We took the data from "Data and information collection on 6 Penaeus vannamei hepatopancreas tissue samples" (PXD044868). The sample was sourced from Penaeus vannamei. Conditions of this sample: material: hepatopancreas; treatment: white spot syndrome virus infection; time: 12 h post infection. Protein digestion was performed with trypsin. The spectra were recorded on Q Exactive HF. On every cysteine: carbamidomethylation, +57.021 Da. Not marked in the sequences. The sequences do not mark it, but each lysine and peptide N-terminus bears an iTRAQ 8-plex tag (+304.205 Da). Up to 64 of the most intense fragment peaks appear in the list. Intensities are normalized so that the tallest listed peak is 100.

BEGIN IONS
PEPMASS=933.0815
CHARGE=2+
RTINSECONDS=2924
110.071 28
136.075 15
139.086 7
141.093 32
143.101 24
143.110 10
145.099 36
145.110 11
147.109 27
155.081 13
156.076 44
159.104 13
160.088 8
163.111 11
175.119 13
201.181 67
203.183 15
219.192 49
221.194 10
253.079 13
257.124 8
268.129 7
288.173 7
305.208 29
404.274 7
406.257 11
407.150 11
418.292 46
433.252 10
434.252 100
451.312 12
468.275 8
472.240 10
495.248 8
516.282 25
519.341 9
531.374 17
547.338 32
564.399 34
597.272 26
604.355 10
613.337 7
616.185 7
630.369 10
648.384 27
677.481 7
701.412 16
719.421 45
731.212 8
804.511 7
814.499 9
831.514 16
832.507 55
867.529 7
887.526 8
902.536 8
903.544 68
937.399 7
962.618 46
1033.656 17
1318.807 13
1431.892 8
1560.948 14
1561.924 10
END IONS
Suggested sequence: EITALAPSTIKI
Posterior probability: 50%
Lower-ranked matches: EITALAPSTLKI, 50%
Leucine and isoleucine cannot be told apart here.
Marked peaks under the best match: 406.257 a1+ | 434.252 b1+ | 519.341 a2+ | 547.338 b2+ | 564.399 y2+ | 630.369 b3-H2O+ | 648.384 b3+ | 677.481 y3+ | 701.412 b4-H2O+ | 719.421 b4+ | 804.511 a5+ | 814.499 b5-H2O+ | 831.514 PSTIK internal | 832.507 b5+ | 867.529 b11++ | 903.544 b6+ | 962.618 y6+ | 1033.656 y7+ | 1318.807 y10+ | 1431.892 y11+